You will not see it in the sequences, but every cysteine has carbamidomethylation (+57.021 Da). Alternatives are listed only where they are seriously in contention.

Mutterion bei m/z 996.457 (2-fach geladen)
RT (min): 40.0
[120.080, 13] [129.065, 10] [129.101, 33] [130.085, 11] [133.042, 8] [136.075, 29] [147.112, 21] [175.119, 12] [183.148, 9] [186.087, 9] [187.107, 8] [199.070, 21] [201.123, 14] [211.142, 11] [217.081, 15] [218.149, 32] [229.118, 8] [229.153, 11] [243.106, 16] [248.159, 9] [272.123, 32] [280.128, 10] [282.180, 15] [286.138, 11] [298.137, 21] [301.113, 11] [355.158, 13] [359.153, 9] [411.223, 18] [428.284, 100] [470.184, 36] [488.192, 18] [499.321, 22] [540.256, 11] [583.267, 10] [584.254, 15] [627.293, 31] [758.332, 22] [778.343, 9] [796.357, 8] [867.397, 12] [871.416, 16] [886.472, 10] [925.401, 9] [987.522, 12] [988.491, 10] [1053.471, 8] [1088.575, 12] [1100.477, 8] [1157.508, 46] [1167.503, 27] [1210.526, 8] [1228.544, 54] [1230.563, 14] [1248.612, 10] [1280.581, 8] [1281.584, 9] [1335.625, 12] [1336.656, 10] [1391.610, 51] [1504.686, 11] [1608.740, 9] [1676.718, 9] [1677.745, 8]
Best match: ESVGDIYAGNDIMSEYTK
Conf.: 90%
Elemental formula: C85H130N20O33S | Explained intensity: 57% | Backbone bonds with an ion: 14 of 17 | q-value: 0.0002 | Precursor neutral mass: 1990.899 Da
Ions assigned: 129.065 (internal AG), 129.101 (y1-18), 130.085 (y1-17), 136.075 (imm Y), 147.112 (y1), 187.107 (internal SV), 199.070 (b2-18), 201.123 (internal DI-28), 217.081 (b2), 229.118 (internal DI), 243.106 (internal AGN), 248.159 (y2), 272.123 (internal VGD), 286.138 (internal GDI), 298.137 (b3-18), 355.158 (b4-18), 359.153 (internal SVGD), 411.223 (y3), 470.184 (b5-18), 488.192 (b5), 540.256 (y4), 583.267 (b6-18), 627.293 (y5), 758.332 (y6), 871.416 (y7), 1100.477 (y9), 1157.508 (y10), 1210.526 (y11-18), 1228.544 (y11), 1391.610 (y12), 1504.686 (y13), 1676.718 (y15)

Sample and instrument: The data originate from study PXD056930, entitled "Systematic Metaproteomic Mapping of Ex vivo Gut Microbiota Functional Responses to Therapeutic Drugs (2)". The sample: organism: human gut metagenome; material: feces (ex vivo cultured gut microbiota). For digestion, trypsin was used. MS2 spectra: HCD, acquired on Orbitrap Exploris 480.